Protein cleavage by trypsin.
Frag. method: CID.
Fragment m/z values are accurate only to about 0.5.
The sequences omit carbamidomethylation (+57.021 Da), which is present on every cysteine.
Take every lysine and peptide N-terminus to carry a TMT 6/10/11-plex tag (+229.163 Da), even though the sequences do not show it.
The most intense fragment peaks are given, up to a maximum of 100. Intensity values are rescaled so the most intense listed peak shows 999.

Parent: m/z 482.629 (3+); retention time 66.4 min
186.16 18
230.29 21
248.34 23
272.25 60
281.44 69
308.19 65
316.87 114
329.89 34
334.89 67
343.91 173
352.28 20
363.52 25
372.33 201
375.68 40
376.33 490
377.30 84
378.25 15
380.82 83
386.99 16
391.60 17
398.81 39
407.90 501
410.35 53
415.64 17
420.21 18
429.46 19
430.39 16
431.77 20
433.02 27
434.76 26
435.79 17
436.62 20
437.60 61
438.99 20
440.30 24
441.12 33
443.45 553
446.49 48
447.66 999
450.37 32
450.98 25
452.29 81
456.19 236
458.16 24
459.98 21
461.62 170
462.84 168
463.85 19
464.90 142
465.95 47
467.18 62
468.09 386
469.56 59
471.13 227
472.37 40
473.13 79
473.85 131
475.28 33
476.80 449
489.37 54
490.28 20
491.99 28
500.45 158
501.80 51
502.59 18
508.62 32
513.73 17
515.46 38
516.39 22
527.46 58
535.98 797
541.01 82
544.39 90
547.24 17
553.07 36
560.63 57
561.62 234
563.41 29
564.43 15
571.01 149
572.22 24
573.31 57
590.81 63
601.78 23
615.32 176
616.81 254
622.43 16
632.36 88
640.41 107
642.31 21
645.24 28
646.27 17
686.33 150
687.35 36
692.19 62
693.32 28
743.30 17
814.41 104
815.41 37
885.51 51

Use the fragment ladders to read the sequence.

The precursor sits at m/z 482.629 with charge 3+, so the neutral mass is 1444.865 Da.

For the y series, read from the C-terminus and start from water plus a proton (19.018):
y1 376.33: +357.31 = K(+229.16)
y2 447.66: +71.33 = A
y3 561.62: +113.96 = N
y4 632.36: +70.74 = A
MH+ - last y ion: 813.51 = a stretch that the mass alone does not identify

Stepping through the b ions from the N-terminus, beginning from a proton (1.007):
b? 573.31: +572.30 = a stretch that the mass alone does not identify
b? 686.33: +113.02 = L/I
b? 814.41: +128.08 = Q
b? 885.51: +71.10 = A
The gap from the last b ion to the whole peptide (MH+, less water) is 542.35, which corresponds to a stretch that the mass alone does not identify

Together the steps give (572.30 Da)LQANAK, with each open stretch written as its mass. Read L as L or I.

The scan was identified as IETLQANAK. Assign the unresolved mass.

- [TMT6plex]-IET: calculated 572.337, observed 572.30
Whole peptide: calculated 1444.866 Da, measured 1444.865.

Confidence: confident
Annotated peaks: [(316.87, "y4++"), (343.91, "b4++"), (376.33, "y1"), (377.30, "y1 isotope"), (380.82, "y5++"), (407.90, "b5++"), (443.45, "b6++"), (447.66, "y2"), (476.80, "prec-H2O+++"), (500.45, "b7++"), (535.98, "b8++"), (544.39, "y3-NH3"), (561.62, "y3"), (573.31, "b3"), (632.36, "y4"), (686.33, "b4"), (687.35, "b4 isotope"), (814.41, "b5"), (815.41, "b5 isotope"), (885.51, "b6")]